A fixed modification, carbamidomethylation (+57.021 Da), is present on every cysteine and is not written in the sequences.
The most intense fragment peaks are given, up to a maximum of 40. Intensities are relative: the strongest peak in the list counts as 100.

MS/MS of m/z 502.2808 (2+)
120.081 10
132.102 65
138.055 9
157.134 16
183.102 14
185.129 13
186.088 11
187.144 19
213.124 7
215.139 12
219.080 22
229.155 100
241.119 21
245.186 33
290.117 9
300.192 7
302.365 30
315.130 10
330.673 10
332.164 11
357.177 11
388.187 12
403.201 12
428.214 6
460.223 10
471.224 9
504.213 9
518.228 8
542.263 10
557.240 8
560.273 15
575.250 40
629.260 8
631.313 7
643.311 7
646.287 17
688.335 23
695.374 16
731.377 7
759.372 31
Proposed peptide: AM(ox)LQDIAIL (very high, 99%)
PTMs: oxidation on M2
Chemical formula: C44H78N10O14S
Calculated monoisotopic mass: 1002.5420 Da
Mass error: +5.1 ppm
Share of listed intensity explained: 42%
Backbone bonds with an ion: 7 of 8
Cleavage: one end was not made by the enzyme
Order not fixed by the main ion series: A1-M2
Fragment matches:
| m/z | ion |
|---|---|
| 132.102 | y1 |
| 575.250 | b5 |
| 245.186 | y2 |
| 759.372 | b7 |
| 688.335 | b6 |
| 219.080 | b2 |
| 695.374 | b7-CH4SO |
| 357.177 | LQD internal |
| 332.164 | b3 |
| 460.223 | b4 |
| 504.213 | M(ox)LQD internal |
| 557.240 | b5-H2O |
| 731.377 | a7 |
| 428.214 | QDIA internal |

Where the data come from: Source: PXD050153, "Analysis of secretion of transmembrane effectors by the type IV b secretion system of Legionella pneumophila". The sample derives from Legionella pneumophila. Proteolytic enzyme: trypsin. Measured on Q Exactive (HCD).